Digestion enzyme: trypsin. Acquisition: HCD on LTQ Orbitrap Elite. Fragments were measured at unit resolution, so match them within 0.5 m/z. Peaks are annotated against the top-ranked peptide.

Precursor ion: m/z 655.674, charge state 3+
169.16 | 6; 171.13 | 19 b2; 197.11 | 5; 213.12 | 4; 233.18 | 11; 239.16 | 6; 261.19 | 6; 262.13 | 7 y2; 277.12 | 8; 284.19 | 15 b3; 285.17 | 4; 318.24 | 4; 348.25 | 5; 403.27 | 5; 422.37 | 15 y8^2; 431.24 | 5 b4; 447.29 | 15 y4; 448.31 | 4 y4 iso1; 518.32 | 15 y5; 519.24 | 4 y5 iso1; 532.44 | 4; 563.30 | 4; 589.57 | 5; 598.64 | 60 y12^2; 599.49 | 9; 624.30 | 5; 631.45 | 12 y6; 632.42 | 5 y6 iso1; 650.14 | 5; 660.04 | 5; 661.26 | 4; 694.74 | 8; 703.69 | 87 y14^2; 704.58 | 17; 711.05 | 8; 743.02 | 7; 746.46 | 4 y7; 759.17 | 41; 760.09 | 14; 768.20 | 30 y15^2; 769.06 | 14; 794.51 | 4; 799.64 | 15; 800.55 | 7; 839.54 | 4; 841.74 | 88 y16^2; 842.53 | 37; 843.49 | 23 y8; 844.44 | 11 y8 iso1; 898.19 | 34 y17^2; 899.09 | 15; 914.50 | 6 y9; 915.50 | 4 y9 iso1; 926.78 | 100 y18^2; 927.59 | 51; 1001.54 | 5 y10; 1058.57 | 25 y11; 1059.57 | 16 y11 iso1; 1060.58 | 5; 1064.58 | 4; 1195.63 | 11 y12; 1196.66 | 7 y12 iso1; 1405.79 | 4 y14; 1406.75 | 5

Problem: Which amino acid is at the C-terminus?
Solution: Residue: lysine (K).

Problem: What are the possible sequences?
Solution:
  LGLFEPIHGSAPDIAGQDK - 0.99

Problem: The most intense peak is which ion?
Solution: The peak at m/z 926.78 comes from y18^2, that is, the last 18 residues (GLFEPIHGSAPDIAGQDK), charge 2+.